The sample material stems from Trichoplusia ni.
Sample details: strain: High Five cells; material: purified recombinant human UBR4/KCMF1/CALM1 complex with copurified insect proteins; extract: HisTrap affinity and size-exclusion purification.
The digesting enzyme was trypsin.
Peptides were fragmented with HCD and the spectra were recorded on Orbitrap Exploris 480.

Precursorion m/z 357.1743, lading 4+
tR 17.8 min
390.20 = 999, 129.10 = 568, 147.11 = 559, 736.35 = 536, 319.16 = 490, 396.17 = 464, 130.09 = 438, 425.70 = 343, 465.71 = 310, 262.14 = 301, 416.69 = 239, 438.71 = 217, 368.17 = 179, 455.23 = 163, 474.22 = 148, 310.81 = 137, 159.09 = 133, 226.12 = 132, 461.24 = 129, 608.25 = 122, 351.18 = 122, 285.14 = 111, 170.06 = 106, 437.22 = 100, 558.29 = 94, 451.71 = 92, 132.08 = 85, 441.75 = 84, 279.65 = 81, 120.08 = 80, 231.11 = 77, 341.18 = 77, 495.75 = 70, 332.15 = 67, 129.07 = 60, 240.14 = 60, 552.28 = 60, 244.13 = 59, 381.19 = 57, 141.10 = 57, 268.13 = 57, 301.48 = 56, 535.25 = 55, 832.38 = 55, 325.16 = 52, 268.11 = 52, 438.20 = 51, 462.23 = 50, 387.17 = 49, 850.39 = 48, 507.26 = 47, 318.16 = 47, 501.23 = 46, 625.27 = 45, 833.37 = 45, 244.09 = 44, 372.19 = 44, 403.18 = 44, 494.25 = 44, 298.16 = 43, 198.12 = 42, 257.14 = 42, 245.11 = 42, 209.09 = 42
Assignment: EFHPDKNPAAGDK, probability 99%
Mods: none
Formula: C62H92N18O21
Monoisotopic mass: 1424.6684 Da
Mass error: -0.2 ppm
Explained intensity: 66%
Cleavages seen: 6 of 12
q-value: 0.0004
Protein: DnaJ homolog subfamily A member 2-like (LOC113501015, A0A7E5WAV9)
Species: Trichoplusia ni
Neutral mass: 1424.668 Da
Annotation:
147.11 y1
262.14 y2
319.16 y3
390.20 y4
461.24 y5
558.29 y6
279.65 y6 2+
129.10 y1-H2O
130.09 y1-NH3
244.13 y2-H2O
245.11 y2-NH3
372.19 y4-H2O
396.17 b3-H2O
608.25 b5-H2O
736.35 b6-H2O
850.39 b7-H2O
425.70 b7-H2O 2+
474.22 b8-H2O 2+
129.07 int AG
240.14 int PAA
244.09 int AGD
257.14 int FH-CO
285.14 int FH
341.18 int PDK
455.23 int PDKN
552.28 int PDKNP
120.08 imm. F